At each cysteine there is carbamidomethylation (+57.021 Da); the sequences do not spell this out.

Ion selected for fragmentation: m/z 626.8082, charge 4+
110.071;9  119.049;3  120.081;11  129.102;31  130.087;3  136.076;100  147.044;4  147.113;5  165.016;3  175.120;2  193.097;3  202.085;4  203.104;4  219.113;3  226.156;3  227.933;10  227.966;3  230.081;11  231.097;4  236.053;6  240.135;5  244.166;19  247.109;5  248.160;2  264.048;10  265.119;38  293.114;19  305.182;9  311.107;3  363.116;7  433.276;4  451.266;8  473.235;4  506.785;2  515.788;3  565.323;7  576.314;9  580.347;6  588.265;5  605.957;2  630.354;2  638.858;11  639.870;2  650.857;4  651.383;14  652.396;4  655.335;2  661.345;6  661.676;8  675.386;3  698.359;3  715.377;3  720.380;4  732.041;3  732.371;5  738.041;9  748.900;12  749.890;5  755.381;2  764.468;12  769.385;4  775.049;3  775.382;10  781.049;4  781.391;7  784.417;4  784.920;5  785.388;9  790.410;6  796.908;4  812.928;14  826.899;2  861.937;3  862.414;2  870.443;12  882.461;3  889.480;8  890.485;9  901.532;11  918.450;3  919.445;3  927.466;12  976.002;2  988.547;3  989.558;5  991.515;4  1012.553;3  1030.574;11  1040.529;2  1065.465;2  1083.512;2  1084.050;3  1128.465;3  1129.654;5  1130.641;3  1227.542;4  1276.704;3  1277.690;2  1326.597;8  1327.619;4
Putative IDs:
#1 YETEKNN(+0.98)GAGYFVEHLAFKGTK - 0.98
Mods: deamidation on N7
Formula: C114H166N28O36
Precursor mass error: +0.7 ppm
Matched intensity: 60%
Bonds covered: 19 of 21
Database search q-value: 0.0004
Protein: Cytochrome b-c1 complex subunit 1, mitochondrial (LOC101719627, G5AVL7)
Protein positions: 81-102
Measured neutral mass: 2503.204 Da
Order taken from the database: T3-E4, G10-Y11
Fragment ions: y1 +K = 147.113, y2 +T = 248.160, y3 +G = 305.182, y4 +K = 433.276, y5 +F = 580.347, y6 +A = 651.383, y7 +L = 764.468, y8 +H = 901.532, y8²⁺ = 451.266, y9 +E = 1030.574, y9²⁺ = 515.788, y10²⁺ +V = 565.323, y11 +F = 1276.704, y11²⁺ = 638.858, y13²⁺ +GY = 748.900, y14²⁺ +A = 784.417, y15²⁺ +G = 812.928, y16²⁺ +N(+0.98) = 870.443, y17²⁺ +N = 927.466, y18²⁺ +K = 991.515, y18³⁺ = 661.345, y20³⁺ +TE = 738.041, y21³⁺ +E = 781.049, b2 +YE = 293.114, y1-H2O = 129.102, y1-NH3 = 130.087, y9-H2O = 1012.553, y9-H2O²⁺ = 506.785, y16-NH3²⁺ = 861.937, y17-H2O²⁺ = 918.450, a2 = 265.119, internal-ET-CO = 203.104, internal-AF = 219.113, internal-ET = 231.097, internal-TEKN = 473.235, H immonium = 110.071, F immonium = 120.081, Y immonium = 136.076, y18³⁺ iso1 = 661.676, y14²⁺ iso1 = 784.920

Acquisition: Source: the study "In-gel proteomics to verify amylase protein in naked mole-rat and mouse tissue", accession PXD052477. Organisms in this study: Mus musculus and Heterocephalus glaber. The study asks how naked mole-rat hearts handle glycogen under anoxia and whether amylase protein is present in naked mole-rat and mouse organs. Heart, liver and brain homogenates from both species were separated by SDS-PAGE, and bands in the expected amylase size ranges were excised and analysed by proteomics to verify amylase. The sample: extract: in-gel tryptic digest. Proteins were digested with trypsin. The instrument was Orbitrap Exploris 480, and the fragmentation method was HCD.